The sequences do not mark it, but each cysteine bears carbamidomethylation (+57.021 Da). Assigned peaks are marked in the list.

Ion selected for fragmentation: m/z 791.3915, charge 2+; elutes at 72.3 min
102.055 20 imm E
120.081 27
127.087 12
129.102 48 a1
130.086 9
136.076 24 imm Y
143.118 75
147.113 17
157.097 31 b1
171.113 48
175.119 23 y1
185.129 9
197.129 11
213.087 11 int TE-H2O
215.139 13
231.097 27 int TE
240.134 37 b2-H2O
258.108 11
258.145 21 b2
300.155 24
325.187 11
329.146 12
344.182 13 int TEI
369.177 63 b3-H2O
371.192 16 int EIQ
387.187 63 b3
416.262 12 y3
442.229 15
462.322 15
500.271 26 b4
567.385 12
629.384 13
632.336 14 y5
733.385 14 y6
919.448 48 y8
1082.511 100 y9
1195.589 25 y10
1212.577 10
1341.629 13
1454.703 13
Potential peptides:
  [Carbamyl]-ITEIYEGTSEIQR | near certain
Modified residues: carbamylation on the N-terminus | Molecular formula: C67H108N18O26 | Theoretical neutral mass: 1580.7682 Da | Error: +0.1 ppm | Share of listed intensity explained: 63% | Neutral mass: 1580.768 Da

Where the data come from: In terms of species, the sample is from Homo sapiens. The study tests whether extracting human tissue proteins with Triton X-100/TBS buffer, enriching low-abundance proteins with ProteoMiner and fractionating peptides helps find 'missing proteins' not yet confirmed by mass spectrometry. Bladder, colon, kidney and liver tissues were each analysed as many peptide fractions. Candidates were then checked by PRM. Conditions of this sample: material: liver tissue; method: LC-MS/MS, Q Exactive HF. Enzyme: trypsin. Peptides were fragmented with HCD.